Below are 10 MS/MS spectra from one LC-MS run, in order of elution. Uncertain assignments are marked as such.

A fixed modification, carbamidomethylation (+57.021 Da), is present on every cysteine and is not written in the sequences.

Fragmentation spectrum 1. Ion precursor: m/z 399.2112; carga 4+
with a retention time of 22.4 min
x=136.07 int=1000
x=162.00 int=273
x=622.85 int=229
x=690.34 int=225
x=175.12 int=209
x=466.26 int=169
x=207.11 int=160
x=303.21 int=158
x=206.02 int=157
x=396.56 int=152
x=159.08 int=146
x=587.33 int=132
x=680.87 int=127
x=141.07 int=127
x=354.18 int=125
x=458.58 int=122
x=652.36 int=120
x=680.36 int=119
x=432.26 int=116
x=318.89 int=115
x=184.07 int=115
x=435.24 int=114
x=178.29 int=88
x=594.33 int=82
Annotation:
  175.12 y(1) +R
  303.21 y(2) +K
  432.26 y(3) +E
  690.34 y(5) +EE
  466.26 y(7)^2 +LK
  587.33 y(8)^2 +K(+114.04)
  622.85 y(9)^2 +A
  680.36 y(10)^2 +D
  207.11 a(2)
  136.07 immonium Y
  680.87 y(10)^2+i
Interpretation: YADAK(+114.04)LKEEEKR (highly likely, 95%)

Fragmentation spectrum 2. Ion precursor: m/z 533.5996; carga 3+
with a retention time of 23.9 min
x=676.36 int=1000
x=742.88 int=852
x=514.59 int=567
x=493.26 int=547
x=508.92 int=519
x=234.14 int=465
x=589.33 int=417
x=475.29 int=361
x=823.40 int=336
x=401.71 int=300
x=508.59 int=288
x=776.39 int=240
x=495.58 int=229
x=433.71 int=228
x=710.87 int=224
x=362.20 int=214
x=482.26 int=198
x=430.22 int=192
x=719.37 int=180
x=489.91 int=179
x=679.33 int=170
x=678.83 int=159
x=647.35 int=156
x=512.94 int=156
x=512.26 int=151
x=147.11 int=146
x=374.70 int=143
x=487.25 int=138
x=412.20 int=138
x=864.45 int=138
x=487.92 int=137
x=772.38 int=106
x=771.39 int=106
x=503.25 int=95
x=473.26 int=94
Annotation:
  147.11 y(1) +K
  234.14 y(2) +S
  362.20 y(3) +Q
  475.29 y(4) +L
  589.33 y(5) +N
  676.36 y(6) +S
  823.40 y(7) +M(+15.99)
  412.20 y(7)^2
  678.83 y(11)^2
  647.35 b(4)
  776.39 b(5) +E
  512.26 parent-CH4SO^3
  679.33 y(11)^2+i
Interpretation: K(+114.04)KEFEM(+15.99)SNLQSK (about even, 50%); or KK(+114.04)EFEM(+15.99)SNLQSK (about even, 50%)

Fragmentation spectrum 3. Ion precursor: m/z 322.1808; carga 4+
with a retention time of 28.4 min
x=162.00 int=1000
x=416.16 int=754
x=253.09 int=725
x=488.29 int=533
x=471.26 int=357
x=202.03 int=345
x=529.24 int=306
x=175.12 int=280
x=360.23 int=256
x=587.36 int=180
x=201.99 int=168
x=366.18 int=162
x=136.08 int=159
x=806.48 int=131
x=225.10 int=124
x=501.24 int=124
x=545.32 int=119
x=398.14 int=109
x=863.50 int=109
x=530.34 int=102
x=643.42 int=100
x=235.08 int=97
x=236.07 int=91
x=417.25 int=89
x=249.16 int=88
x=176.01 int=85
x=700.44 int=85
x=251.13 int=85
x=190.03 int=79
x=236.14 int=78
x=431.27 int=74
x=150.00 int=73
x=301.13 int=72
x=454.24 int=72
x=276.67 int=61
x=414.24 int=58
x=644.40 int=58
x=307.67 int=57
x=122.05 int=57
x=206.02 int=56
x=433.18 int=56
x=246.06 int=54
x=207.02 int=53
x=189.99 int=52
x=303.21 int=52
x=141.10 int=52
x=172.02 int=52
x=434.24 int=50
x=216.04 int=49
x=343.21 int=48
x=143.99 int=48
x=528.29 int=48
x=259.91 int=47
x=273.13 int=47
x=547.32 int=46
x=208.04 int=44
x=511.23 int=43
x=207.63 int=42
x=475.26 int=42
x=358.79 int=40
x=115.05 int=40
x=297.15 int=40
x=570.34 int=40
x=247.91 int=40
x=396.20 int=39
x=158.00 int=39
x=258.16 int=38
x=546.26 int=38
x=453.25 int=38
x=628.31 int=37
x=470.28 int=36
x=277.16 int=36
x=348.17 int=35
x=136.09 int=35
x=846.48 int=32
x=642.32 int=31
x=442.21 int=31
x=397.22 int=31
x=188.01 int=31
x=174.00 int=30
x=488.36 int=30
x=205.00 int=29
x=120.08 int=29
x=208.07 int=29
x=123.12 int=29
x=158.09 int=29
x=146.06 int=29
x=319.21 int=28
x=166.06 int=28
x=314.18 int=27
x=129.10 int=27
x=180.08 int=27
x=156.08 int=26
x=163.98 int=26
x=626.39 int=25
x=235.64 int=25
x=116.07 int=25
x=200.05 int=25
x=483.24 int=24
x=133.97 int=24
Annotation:
  175.12 y(1) +R
  545.32 y(3) +QK(+114.04)
  366.18 b(3) +IDH
  529.24 b(4) +Y
  642.32 b(5) +I
  158.09 y(1)-NH3
  528.29 y(3)-NH3
  314.18 y(4)-NH3^2
  348.17 b(3)-H2O
  511.23 b(4)-H2O
  501.24 a(4)
  136.08 immonium Y
Interpretation: IDHYIVQK(+114.04)R (highly likely, 90%)

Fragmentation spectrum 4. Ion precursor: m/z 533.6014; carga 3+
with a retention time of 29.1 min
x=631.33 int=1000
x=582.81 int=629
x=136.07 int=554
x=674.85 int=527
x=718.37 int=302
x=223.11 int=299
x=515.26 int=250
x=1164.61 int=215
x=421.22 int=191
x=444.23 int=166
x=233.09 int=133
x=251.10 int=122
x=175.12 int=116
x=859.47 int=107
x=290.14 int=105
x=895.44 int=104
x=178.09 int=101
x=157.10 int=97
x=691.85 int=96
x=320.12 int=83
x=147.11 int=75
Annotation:
  175.12 y(1) +R
  290.14 y(2) +D
  859.47 y(6)
  1164.61 y(9) +PAH
  582.81 y(9)^2
  631.33 y(10)^2 +P
  674.85 y(11)^2 +S
  718.37 y(12)^2 +S
  251.10 b(2) +YS
  421.22 y(6)-H2O^2
  233.09 b(2)-H2O
  320.12 b(3)-H2O
  223.11 a(2)
  136.07 immonium Y
Interpretation: YSSPPAHVK(+114.04)VEDR (almost certain, 99%)

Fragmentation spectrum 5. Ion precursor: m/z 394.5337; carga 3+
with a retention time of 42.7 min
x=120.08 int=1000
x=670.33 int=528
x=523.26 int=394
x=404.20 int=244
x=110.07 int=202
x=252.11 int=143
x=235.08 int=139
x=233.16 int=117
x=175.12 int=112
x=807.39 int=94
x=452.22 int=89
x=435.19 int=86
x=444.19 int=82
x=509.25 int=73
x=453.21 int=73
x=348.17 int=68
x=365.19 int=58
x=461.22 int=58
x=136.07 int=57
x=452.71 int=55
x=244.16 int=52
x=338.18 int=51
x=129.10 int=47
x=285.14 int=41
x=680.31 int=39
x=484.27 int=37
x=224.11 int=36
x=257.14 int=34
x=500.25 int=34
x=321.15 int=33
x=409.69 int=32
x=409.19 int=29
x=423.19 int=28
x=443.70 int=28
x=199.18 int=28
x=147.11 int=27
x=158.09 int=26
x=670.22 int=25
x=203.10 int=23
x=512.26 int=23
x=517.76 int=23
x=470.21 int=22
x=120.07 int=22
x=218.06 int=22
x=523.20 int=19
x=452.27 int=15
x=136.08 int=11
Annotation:
  175.12 y(1) +R
  338.18 y(2) +Y
  452.22 y(3) +N
  523.26 y(4) +A
  670.33 y(5) +F
  807.39 y(6) +H
  404.20 y(6)^2
  461.22 y(7)^2 +N
  517.76 y(8)^2 +L
  512.26 b(4)
  158.09 y(1)-NH3
  321.15 y(2)-NH3
  452.71 y(7)-NH3^2
  509.25 y(8)-NH3^2
  233.16 a(2)
  484.27 a(4)
  224.11 NH-CO internal
  252.11 NH internal
  257.14 HF-CO internal
  285.14 HF internal
  365.19 LNH internal
  110.07 immonium H
  120.08 immonium F
  136.07 immonium Y
Interpretation: FLNHFANYR (almost certain, 99%)

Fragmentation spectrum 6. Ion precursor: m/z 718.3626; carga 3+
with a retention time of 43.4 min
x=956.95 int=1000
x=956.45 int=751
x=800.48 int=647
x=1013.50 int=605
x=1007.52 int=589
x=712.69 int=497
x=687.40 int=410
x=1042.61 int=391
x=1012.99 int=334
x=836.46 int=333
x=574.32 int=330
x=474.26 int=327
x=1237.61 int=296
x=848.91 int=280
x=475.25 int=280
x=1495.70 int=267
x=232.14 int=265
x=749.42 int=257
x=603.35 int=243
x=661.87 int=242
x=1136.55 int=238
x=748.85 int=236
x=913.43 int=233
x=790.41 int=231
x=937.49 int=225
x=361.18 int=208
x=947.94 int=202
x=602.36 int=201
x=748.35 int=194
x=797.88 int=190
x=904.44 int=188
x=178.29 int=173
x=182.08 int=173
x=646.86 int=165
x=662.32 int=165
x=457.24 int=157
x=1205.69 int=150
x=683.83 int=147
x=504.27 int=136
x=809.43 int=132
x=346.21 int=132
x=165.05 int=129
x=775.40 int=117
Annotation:
  232.14 y(2) +GR
  361.18 y(3) +E
  474.26 y(4) +L
  602.36 y(5) +K
  749.42 y(6) +F
  836.46 y(7) +S
  1007.52 y(9) +GN
  504.27 y(9)^2
  1136.55 y(10) +E
  1237.61 y(11) +T
  683.83 y(12)^2 +E
  1495.70 y(13) +E
  748.35 y(13)^2
  797.88 y(14)^2 +V
  956.45 y(17)^2 +SET
  1012.99 y(18)^2 +L
  457.24 y(4)-NH3
  947.94 y(17)-NH3^2
  712.69 parent-NH3^3
  748.85 y(13)^2+i
  956.95 y(17)^2+i
  1013.50 y(18)^2+i
Interpretation: KLSETVEETEGNSFKLEGR (almost certain, 99%)

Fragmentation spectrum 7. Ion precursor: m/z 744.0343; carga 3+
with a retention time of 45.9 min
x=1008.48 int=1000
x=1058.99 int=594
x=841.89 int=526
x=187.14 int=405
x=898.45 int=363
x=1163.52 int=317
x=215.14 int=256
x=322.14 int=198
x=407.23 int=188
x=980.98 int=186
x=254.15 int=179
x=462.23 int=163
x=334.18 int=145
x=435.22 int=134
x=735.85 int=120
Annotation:
  462.23 y(3) +WEK
  1163.52 y(9)
  841.89 y(13)^2
  898.45 y(14)^2 +I
  1008.48 y(16)^2 +GY
  1058.99 y(17)^2 +T
  215.14 b(2) +IT
  435.22 b(4) +GY
  254.15 b(3)-H2O
  187.14 a(2)
  407.23 a(4)
  322.14 TGY internal
  334.18 GYI internal
Interpretation: ITGYIVEYKEEGKEEWEK (highly likely, 90%)

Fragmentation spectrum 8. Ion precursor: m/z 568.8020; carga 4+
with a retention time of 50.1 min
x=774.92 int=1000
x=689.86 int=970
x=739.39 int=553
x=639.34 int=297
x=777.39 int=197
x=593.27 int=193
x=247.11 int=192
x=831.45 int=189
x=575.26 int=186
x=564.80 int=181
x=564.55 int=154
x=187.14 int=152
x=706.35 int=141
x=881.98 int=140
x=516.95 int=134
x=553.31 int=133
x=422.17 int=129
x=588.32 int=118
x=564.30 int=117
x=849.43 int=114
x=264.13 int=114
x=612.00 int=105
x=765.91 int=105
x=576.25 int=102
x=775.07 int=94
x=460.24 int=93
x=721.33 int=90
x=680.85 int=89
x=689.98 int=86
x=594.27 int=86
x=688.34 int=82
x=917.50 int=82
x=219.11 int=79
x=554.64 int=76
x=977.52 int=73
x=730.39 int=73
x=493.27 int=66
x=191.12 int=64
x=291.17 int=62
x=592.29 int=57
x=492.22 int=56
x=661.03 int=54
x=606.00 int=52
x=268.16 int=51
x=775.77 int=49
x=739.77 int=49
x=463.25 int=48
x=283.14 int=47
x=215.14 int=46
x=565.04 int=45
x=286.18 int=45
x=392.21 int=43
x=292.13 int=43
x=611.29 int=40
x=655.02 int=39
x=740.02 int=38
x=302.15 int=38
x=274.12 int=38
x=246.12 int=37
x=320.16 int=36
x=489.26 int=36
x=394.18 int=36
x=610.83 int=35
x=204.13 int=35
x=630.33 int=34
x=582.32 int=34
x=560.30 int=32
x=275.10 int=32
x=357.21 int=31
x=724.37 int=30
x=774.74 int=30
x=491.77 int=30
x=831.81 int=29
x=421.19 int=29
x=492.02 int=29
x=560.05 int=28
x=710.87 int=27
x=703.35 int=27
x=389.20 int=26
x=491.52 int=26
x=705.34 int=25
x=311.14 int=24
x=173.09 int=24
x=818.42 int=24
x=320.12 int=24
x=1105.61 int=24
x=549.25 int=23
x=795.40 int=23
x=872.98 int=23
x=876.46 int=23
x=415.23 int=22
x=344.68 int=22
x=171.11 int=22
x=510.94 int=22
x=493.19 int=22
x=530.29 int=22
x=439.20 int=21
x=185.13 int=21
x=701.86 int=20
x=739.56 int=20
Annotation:
  204.13 y(2) +GK
  291.17 y(3) +S
  392.21 y(4) +T
  463.25 y(5) +A
  724.37 y(7) +FN
  795.40 y(8) +A
  215.14 b(2) +TI
  639.34 b(11)^2
  739.39 b(13)^2 +LS
  493.27 b(13)^3
  774.92 b(14)^2 +A
  516.95 b(14)^3
  706.35 y(7)-H2O
  777.39 y(8)-H2O
  389.20 y(8)-H2O^2
  977.52 y(10)-H2O
  489.26 y(10)-H2O^2
  630.33 b(11)-H2O^2
  730.39 b(13)-H2O^2
  765.91 b(14)-H2O^2
  187.14 a(2)
  564.30 parent-H2O^4
  564.55 parent-NH3^4
  564.80 parent-NH3^4+i
Interpretation: TICLVTGTRKM(+15.99)LSAFNATSGK (highly likely, 90%)

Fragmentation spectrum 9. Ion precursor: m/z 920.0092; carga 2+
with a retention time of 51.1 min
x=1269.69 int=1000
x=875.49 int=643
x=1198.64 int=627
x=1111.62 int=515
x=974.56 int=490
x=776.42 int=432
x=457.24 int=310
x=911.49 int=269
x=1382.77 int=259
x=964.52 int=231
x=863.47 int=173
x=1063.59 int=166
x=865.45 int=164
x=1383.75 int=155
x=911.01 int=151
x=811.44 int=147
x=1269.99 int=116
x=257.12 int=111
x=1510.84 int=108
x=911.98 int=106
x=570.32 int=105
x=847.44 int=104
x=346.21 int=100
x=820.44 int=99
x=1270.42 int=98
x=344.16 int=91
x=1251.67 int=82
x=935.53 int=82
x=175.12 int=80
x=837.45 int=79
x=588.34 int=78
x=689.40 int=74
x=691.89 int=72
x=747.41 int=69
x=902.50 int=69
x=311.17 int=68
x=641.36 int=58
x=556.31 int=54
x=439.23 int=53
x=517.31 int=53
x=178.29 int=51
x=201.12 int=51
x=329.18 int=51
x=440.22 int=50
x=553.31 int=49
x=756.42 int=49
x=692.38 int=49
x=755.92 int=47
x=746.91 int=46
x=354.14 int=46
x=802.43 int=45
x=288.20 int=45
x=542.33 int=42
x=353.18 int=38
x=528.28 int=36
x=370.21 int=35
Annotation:
  175.12 y(1) +R
  288.20 y(2) +L
  517.31 y(4) +TQ
  588.34 y(5) +A
  689.40 y(6) +T
  776.42 y(7) +S
  875.49 y(8) +V
  974.56 y(9) +V
  1111.62 y(10) +H
  556.31 y(10)^2
  1198.64 y(11) +S
  1269.69 y(12) +A
  1382.77 y(13) +I
  691.89 y(13)^2
  1510.84 y(14) +Q
  755.92 y(14)^2
  863.47 y(16)^2 +SQ
  201.12 b(2) +LS
  329.18 b(3) +Q
  457.24 b(4) +Q
  570.32 b(5) +I
  641.36 b(6) +A
  865.45 b(8) +SH
  964.52 b(9) +V
  1063.59 b(10) +V
  1251.67 b(12) +ST
  746.91 y(14)-H2O^2
  747.41 y(14)-NH3^2
  811.44 y(15)-NH3^2
  311.17 b(3)-H2O
  439.23 b(4)-H2O
  440.22 b(4)-NH3
  847.44 b(8)-H2O
  542.33 a(5)
  911.01 parent-H2O^2
  911.49 parent-NH3^2
  257.12 QQ internal
  344.16 SQQ internal
  370.21 QQI internal
  756.42 y(14)^2+i
Interpretation: LSQQIASHVVSTATQLR (almost certain, 99%)

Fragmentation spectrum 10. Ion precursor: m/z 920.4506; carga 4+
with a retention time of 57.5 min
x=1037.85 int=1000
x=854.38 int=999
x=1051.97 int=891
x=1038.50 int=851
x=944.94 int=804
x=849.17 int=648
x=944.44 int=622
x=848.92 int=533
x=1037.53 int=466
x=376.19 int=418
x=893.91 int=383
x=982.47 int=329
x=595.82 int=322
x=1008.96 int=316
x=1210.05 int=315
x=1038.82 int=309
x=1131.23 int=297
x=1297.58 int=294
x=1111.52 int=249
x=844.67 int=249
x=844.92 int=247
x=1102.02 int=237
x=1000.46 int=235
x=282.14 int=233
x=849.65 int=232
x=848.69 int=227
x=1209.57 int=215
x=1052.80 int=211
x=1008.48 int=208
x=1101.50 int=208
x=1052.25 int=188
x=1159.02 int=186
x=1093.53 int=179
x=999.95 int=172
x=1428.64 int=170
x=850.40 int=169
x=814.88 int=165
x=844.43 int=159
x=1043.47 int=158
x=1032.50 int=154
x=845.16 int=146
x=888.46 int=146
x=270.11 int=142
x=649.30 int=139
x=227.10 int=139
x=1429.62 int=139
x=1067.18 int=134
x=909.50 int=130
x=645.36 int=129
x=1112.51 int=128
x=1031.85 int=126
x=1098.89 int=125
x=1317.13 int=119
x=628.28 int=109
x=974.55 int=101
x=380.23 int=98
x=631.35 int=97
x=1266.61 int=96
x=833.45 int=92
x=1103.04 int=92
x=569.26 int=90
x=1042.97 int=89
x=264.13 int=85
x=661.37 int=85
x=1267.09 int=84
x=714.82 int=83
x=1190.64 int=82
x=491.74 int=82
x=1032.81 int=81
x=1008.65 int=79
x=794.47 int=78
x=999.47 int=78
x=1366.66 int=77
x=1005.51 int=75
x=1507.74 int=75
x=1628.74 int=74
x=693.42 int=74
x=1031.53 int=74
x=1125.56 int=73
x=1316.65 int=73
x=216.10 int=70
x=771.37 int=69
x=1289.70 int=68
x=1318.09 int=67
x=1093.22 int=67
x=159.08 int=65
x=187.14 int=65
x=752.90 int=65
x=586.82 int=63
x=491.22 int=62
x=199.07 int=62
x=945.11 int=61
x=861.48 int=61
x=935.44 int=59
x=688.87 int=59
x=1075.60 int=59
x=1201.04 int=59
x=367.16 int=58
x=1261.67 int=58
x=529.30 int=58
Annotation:
  376.19 y(4)
  491.22 y(5) +D
  628.28 y(6) +H
  854.38 y(8) +PE
  982.47 y(9) +K
  491.74 y(9)^2
  1111.52 y(10) +E
  1297.58 y(11) +W
  649.30 y(11)^2
  1428.64 y(12) +M
  714.82 y(12)^2
  771.37 y(13)^2 +L
  1628.74 y(14) +S
  814.88 y(14)^2
  850.40 y(15)^2 +A
  893.91 y(16)^2 +S
  944.44 y(17)^2 +T
  1008.48 y(18)^2 +Q
  1051.97 y(19)^2 +S
  1101.50 y(20)^2 +V
  1159.02 y(21)^2 +D
  1209.57 y(22)^2 +T
  1098.89 y(31)^3
  1131.23 y(32)^3 +P
  159.08 b(2) +AS
  569.26 b(6)
  1261.67 b(13)
  631.35 b(13)^2
  935.44 y(17)-H2O^2
  999.47 y(18)-H2O^2
  999.95 y(18)-NH3^2
  1042.97 y(19)-H2O^2
  1043.47 y(19)-NH3^2
  1201.04 y(22)-NH3^2
  270.11 b(3)-H2O
  367.16 b(4)-H2O
  264.13 PPS-H2O internal
  282.14 PPS internal
  380.23 PPGK internal
  944.94 y(17)^2+i
  1000.46 y(18)-NH3^2+i
Interpretation: ASEPPSPPGKVTLTDVSQTSASLMWEKPEHDGGSR (almost certain, 99%)

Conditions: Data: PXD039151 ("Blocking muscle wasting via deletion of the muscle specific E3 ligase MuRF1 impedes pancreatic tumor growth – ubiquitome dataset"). Sample from Mus musculus. Sample details: material: tibialis anterior muscle (pooled); extract: diGly (K-ε-GG) ubiquitin remnant peptide enrichment. Peptides were produced with trypsin as the protease. Mass spectrometer Orbitrap Fusion Lumos, fragmentation HCD.